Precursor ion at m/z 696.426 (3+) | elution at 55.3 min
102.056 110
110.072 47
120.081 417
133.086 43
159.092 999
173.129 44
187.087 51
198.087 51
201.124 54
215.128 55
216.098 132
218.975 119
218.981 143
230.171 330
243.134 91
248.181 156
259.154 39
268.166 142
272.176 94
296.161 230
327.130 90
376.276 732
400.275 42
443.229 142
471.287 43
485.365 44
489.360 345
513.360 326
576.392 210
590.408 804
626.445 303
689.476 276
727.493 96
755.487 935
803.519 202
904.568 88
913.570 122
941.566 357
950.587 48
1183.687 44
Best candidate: (+229.16)-LGLIEWLENTVTLK(+229.16)
Certainty: almost certain, 99%
Mods: a TMT 6/10/11-plex tag on the N-terminus and a TMT 6/10/11-plex tag on K14 | Chemical formula: C92[13C]8H165N19[15N]2O26 | Calculated mass: 2086.2444 Da | Bonds covered: 10 of 13 | Measured neutral mass: 2086.256 Da
Labelled peaks: 102.056 imm. E; 159.092 imm. W; 173.129 TV-28 internal; 198.087 NT-18 internal; 201.124 TV internal; 216.098 NT internal; 230.171 whole tag; 243.134 IE internal; 376.276 y1; 400.275 b2; 485.365 a3; 489.360 y2; 513.360 b3; 590.408 y3; 626.445 b4; 689.476 y4; 727.493 a5; 755.487 b5; 904.568 y6; 913.570 a6; 941.566 b6; 1183.687 b8

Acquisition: Sample: Homo sapiens. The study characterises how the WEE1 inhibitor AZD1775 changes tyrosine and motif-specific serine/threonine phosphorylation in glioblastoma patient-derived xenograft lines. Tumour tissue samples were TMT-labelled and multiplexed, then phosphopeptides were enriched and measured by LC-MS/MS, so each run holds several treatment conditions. Enzymatic digestion was performed using trypsin. Frag. method: HCD.